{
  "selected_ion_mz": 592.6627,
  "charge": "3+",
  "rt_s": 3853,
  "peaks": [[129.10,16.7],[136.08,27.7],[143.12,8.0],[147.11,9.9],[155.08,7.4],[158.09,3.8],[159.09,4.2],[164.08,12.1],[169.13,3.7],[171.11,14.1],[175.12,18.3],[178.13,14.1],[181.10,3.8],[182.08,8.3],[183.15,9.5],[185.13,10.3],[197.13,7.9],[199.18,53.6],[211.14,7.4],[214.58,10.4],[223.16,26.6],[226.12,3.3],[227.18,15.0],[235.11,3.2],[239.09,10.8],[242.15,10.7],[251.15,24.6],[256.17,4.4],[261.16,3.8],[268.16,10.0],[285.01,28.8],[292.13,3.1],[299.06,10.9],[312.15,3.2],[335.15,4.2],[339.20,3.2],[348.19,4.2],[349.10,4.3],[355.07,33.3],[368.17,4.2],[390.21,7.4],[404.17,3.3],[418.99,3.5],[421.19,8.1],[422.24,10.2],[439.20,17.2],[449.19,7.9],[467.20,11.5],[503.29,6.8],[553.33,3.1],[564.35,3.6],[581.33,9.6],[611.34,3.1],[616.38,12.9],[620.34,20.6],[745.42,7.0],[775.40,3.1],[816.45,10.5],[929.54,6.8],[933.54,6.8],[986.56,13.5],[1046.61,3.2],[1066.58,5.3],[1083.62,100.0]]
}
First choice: LLAGNSHPGLAELISQR
ID confidence: 99%
Alternatives: nothing close
Modified residues: none
Chemical formula: C77H130N24O24
Theoretical neutral mass: 1774.9690 Da
Bond coverage: 10 of 16
Explained peaks:
175.12  y1 +R
390.21  y3 +SQ
503.29  y4 +I
616.38  y5 +L
745.42  y6 +E
816.45  y7 +A
929.54  y8 +L
986.56  y9 +G
1083.62  y10 +P
775.40  y15++
227.18  b2 +LL
158.09  y1-NH3
1066.58  y10-NH3
199.18  a2
242.15  int LAG
268.16  int PGL
339.20  int PGLA
581.33  int PGLAEL

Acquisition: Material from Saccharomyces cerevisiae was analysed. Sample details: medium: YPD. Enzymatic digestion was performed using trypsin. The instrument was Q Exactive HF.